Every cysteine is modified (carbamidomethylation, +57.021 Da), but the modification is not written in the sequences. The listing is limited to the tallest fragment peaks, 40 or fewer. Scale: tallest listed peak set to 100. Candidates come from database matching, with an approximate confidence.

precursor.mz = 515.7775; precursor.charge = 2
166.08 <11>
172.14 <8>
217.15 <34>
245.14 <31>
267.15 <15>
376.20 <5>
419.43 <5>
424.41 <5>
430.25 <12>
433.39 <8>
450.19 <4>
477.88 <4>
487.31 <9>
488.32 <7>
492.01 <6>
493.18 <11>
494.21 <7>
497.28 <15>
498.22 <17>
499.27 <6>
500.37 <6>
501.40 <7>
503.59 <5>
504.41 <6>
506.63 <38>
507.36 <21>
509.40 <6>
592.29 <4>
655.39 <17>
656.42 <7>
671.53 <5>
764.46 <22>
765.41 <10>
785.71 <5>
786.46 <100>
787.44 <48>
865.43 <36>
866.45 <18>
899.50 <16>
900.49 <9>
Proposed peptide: MLMKFLTF
Confidence: almost certain, 99%
Alternative assignments: -
Modified residues: none
Molecular formula: C50H79N9O10S2
Explained intensity: 74%
Cleavage: one end was not made by the enzyme
Order taken from the database: F5-L6
Marked peaks: 786.46 (y6), 787.44 (y6 iso1), 506.63 (parent-H2O²⁺), 865.43 (b7), 217.15 (a2), 245.14 (b2), 764.46 (b6), 866.45 (b7 iso1), 655.39 (y5), 899.50 (y7), 267.15 (y2), 166.08 (y1), 765.41 (b6 iso1), 487.31 (b4-NH3), 900.49 (y7 iso1), 433.39 (b7²⁺), 656.42 (y5 iso1), 504.41 (b4), 509.40 (y4-H2O), 376.20 (b3), 450.19 (y7²⁺)

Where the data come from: Recorded for this sample: run type: standard; material: synthetic tryptic peptide pool. How were the spectra acquired? On Orbitrap Fusion ETD, using CID. The fragment scans are low resolution (about ±0.5 m/z). The peptides are synthetic standards.